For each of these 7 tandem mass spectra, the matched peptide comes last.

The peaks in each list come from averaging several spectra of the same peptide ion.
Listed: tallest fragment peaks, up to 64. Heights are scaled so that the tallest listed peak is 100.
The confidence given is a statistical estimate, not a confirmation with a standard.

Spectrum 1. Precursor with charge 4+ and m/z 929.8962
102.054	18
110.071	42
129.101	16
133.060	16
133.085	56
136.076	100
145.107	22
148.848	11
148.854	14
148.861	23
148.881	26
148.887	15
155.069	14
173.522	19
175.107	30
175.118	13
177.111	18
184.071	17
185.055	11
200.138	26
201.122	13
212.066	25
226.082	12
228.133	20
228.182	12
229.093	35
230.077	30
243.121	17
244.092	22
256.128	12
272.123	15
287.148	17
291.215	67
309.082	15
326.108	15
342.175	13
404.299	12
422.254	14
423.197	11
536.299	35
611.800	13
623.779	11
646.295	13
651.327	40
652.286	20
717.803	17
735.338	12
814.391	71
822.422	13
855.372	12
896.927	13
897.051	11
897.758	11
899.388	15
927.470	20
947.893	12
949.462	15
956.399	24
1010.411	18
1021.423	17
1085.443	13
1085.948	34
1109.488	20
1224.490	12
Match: [iTRAQ4plex]-YDNTNEEVHGMFQSDEEYDNNNLYDNMK[iTRAQ4plex]
Certainty: 99%
Theoretical neutral mass: 3715.5559 Da
Fragment assignments: E immonium 102.054, H immonium 110.071, Y immonium 136.076, tag ion 145.107, internal NL-CO 200.138, internal NE-H2O 226.082, internal NL 228.133, internal NN 229.093, internal DN 230.077, internal NE 244.092, y1 291.215, internal NNL 342.175, y2 422.254, b2 423.197, y3 536.299, b9++ 623.779, y4 651.327, b10++ 652.286, b11++ 717.803, y5 814.391, b13++ 855.372, y6 927.470, b15-NH3++ 947.893, b15++ 956.399, b7 1010.411, b17++ 1085.443, b8 1109.488, b19++ 1224.490

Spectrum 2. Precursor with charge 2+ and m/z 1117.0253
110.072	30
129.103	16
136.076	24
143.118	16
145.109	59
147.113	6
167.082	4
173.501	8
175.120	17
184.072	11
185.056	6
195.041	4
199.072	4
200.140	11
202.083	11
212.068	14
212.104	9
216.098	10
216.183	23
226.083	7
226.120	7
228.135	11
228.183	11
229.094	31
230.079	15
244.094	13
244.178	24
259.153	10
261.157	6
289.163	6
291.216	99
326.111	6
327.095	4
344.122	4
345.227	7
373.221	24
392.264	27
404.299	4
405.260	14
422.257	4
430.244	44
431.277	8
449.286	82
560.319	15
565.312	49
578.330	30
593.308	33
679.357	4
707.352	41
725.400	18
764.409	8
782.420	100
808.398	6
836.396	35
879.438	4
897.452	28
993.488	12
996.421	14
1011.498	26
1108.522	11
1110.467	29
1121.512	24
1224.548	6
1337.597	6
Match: [iTRAQ4plex]-VEGYNEC[Carbamidomethyl]NINNGFEGTK[iTRAQ4plex]
Certainty: 99%
Theoretical neutral mass: 2232.0361 Da
Fragment assignments: Y immonium 136.076, tag ion 145.109, internal NI-CO 200.140, internal NE-CO 216.098, a1 216.183, internal NE-H2O 226.083, internal NI 228.135, internal NN 229.094, internal NE 244.094, b1 244.178, y1 291.216, a2 345.227, b2 373.221, y2 392.264, b3 430.244, y3-H2O 431.277, y3 449.286, y4-H2O 560.319, a4 565.312, y4 578.330, b4 593.308, a5 679.357, b5 707.352, y5 725.400, y6-H2O 764.409, y6 782.420, a6 808.398, b6 836.396, y7-NH3 879.438, y8-NH3 993.488, b7 996.421, prec-NH3++ 1108.522, b8 1110.467, b10 1337.597

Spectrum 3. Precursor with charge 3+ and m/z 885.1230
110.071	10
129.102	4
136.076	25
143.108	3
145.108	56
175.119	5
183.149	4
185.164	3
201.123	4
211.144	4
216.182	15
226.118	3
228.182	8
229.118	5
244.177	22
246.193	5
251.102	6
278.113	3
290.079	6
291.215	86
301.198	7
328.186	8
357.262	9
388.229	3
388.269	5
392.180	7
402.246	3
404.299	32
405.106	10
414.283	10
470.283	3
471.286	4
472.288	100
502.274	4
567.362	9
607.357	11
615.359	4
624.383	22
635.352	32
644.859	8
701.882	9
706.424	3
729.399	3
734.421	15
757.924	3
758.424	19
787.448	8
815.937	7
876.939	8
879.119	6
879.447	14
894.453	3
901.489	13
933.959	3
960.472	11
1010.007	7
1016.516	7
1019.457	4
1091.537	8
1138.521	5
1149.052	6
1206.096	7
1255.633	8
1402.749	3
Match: [iTRAQ4plex]-VLDYVC[Carbamidomethyl]EDINK[iTRAQ4plex]DNYGYIK[iTRAQ4plex]
Certainty: 99%
Theoretical neutral mass: 2652.3471 Da
Fragment assignments: Y immonium 136.076, tag ion 145.108, internal LD-CO 201.123, a1 216.182, internal LD 229.118, b1 244.177, internal NY 278.113, internal C[Carbamidomethyl]E 290.079, y1 291.215, b2 357.262, internal K[iTRAQ4plex]D 388.229, internal LDY 392.180, y2 404.299, internal C[Carbamidomethyl]ED 405.106, b3 472.288, internal NK[iTRAQ4plex]D 502.274, y3 567.362, y4-NH3 607.357, internal DINK[iTRAQ4plex] 615.359, y4 624.383, b4 635.352, y8++ 644.859, y9++ 701.882, a5 706.424, b5 734.421, y10++ 758.424, y5 787.448, y11++ 815.937, b12++ 876.939, prec-H2O+++ 879.119, prec-NH3+++ 879.447, b6 894.453, y6 901.489, b13++ 933.959, y13++ 960.472, y14++ 1010.007, y7 1016.516, y15++ 1091.537, b8 1138.521, y16++ 1149.052, y9 1402.749

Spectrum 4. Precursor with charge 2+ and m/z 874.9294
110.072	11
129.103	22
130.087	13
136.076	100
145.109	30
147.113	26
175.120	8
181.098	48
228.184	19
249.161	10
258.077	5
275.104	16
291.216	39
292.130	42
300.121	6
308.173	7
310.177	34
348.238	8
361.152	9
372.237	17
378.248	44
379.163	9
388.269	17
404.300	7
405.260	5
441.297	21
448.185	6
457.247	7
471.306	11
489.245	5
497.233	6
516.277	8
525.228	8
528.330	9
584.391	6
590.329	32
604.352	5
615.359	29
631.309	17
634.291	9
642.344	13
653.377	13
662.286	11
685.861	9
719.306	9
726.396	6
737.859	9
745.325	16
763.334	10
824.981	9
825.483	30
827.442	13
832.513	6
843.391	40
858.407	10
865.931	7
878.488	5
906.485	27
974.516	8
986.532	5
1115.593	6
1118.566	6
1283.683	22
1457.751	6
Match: [iTRAQ4plex]-YGC[Carbamidomethyl]HTLPGEPDSK[iTRAQ4plex]
Certainty: 99%
Theoretical neutral mass: 1747.8443 Da
Fragment assignments: H immonium 110.072, Y immonium 136.076, tag ion 145.109, y1 291.216, internal PDS 300.121, b1 308.173, y2 378.248, a3 497.233, b3 525.228, y4 590.329, a4 634.291, b4 662.286, b5-H2O 745.325, b5 763.334, b6-H2O 858.407, prec-H2O++ 865.931, y8 986.532

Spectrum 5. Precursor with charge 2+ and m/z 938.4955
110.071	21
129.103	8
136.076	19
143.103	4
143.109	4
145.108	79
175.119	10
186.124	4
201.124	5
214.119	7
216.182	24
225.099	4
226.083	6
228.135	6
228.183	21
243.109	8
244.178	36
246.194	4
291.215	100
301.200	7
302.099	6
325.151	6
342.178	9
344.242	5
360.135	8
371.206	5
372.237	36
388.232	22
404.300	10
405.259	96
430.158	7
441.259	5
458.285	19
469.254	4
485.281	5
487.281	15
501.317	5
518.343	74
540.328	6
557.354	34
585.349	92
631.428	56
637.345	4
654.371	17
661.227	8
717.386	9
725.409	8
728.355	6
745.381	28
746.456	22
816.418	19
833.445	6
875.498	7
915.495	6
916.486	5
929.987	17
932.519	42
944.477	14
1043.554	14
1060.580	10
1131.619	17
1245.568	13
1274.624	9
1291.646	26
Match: [iTRAQ4plex]-VQNVC[Carbamidomethyl]AQGEDILNK[iTRAQ4plex]
Certainty: 99%
Theoretical neutral mass: 1874.9764 Da
Fragment assignments: tag ion 145.108, internal NV-CO 186.124, internal NV 214.119, a1 216.182, internal LN 228.135, internal QN 243.109, b1 244.178, y1 291.215, internal GED 302.099, internal QNV 342.178, a2 344.242, internal C[Carbamidomethyl]AQ 360.135, b2 372.237, y2-NH3 388.232, y2 405.259, internal QGED 430.158, a3 458.285, b3-NH3 469.254, y3-NH3 501.317, y3 518.343, a4 557.354, b4 585.349, y4 631.428, a5 717.386, b5-NH3 728.355, b5 745.381, y5 746.456, b6 816.418, y6 875.498, y7-NH3 915.495, a7 916.486, prec-NH3++ 929.987, y7 932.519, b7 944.477, y8-NH3 1043.554, y8 1060.580, y9 1131.619, b10 1245.568, y10-NH3 1274.624, y10 1291.646

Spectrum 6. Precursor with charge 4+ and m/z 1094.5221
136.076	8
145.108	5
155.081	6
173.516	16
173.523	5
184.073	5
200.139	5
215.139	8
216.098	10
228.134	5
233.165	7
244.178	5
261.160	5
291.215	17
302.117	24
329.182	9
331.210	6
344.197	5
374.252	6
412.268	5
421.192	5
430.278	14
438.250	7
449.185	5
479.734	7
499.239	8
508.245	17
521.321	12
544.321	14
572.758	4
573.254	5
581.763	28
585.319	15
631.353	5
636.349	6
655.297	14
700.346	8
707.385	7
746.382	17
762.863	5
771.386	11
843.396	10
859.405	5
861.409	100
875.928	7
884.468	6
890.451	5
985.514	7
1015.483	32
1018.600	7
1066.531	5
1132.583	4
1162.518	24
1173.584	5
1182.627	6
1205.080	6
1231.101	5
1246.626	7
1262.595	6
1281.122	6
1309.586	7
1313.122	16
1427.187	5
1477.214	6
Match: [iTRAQ4plex]-VSVNSDDPGM[Oxidation]FLTNITDNYEELYTHLNFTLADFM[Oxidation]K[iTRAQ4plex]
Certainty: 99%
Theoretical neutral mass: 4374.0592 Da
Fragment assignments: Y immonium 136.076, tag ion 145.108, internal PG 155.081, internal NI-CO 200.139, internal LT 215.139, internal TN 216.098, internal NI 228.134, internal FL-CO 233.165, b1 244.178, internal FL 261.160, y1 291.215, internal PGM[Oxidation] 302.117, internal LTN 329.182, b2 331.210, y2-CH4SO 374.252, b3-H2O 412.268, b3 430.278, y2 438.250, internal PGM[Oxidation]F 449.185, y3-CH4SO 521.321, b4 544.321, y3 585.319, b5 631.353, y4-CH4SO 636.349, y4 700.346, y5-CH4SO 707.385, b6 746.382, y5 771.386, b7-H2O 843.396, b7 861.409, y6 884.468, y7 985.514, b9 1015.483, y16++ 1066.531, y8 1132.583, b10 1162.518, y9-CH4SO 1182.627, y18++ 1205.080, y9 1246.626, y19++ 1262.595, y20-CH4SO++ 1281.122, b11 1309.586, y20++ 1313.122, y23++ 1477.214

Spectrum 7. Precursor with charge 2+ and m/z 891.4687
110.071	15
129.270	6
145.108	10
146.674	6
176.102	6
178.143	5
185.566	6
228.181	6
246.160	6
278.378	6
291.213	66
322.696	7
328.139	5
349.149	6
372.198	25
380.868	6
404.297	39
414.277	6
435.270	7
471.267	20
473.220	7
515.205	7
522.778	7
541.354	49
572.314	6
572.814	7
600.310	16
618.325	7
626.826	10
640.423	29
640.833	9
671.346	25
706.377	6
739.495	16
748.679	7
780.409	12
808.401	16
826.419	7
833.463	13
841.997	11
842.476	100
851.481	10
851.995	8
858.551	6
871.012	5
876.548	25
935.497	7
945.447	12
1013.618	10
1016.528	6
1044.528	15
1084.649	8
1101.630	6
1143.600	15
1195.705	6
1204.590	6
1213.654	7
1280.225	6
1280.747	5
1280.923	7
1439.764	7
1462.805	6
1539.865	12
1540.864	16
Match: [iTRAQ4plex]-TGS[Phospho]VEAHHVVHIK[iTRAQ4plex]
Certainty: 90%
Not ruled out: [iTRAQ4plex]-T[Phospho]GSVEAHHVVHIK[iTRAQ4plex] (prob. 5%)
Theoretical neutral mass: 1780.9229 Da
Fragment assignments for the leading candidate: H immonium 110.071, tag ion 145.108, b1 246.160, y1 291.213, b3-H3PO4 372.198, y2 404.297, b4-H3PO4 471.267, b9-H3PO4++ 522.778, y3 541.354, b10-H3PO4++ 572.314, b10-H3PO4++ isotope 572.814, b5-H3PO4 600.310, y4 640.423, b11-H3PO4++ 640.833, b6-H3PO4 671.346, y5 739.495, b7-H3PO4 808.401, prec-H3PO4++ 842.476, y6 876.548, b8-H3PO4 945.447, y7 1013.618, b9-H3PO4 1044.528, y8 1084.649, b10-H3PO4 1143.600

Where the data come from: Sample: Plasmodium falciparum. How were the ions fragmented? By HCD.